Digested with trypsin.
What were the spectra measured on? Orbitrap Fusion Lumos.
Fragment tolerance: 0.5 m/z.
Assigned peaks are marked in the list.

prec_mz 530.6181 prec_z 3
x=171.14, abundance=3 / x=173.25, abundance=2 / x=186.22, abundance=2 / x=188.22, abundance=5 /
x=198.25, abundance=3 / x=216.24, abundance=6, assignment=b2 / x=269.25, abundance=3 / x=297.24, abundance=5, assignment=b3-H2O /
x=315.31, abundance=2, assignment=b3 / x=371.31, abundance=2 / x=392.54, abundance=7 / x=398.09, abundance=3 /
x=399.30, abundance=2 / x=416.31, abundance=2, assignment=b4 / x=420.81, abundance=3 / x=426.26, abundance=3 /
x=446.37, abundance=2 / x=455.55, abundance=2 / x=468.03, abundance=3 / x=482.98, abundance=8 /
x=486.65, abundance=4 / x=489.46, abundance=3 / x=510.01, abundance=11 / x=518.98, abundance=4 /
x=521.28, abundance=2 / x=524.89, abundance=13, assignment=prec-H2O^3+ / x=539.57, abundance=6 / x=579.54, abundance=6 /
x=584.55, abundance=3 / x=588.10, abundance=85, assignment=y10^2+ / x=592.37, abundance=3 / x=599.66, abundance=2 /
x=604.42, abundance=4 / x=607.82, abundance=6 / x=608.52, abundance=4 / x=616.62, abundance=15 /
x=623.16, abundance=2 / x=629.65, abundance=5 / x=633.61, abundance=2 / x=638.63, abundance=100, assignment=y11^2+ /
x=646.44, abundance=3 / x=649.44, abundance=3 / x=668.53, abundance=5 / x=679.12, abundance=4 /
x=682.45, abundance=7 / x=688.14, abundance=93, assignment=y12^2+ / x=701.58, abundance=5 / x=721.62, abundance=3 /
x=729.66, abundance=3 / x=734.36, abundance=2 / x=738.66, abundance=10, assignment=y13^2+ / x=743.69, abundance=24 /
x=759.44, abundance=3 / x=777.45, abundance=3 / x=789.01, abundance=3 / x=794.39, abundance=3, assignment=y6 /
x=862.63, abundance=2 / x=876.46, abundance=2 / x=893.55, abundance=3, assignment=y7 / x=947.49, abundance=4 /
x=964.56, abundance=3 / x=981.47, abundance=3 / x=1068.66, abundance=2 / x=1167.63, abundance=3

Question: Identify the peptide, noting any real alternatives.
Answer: NTVTPIAVGENRYR (99%)

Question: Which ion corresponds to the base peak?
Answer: The signal at m/z 638.63 is annotated y11^2+: the last 11 residues (TPIAVGENRYR), charge 2+.

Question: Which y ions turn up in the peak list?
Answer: y6, y7, y10, y11, y12 and y13.

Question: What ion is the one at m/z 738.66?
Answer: m/z 738.66 is y13^2+: the last 13 residues (TVTPIAVGENRYR), charge 2+.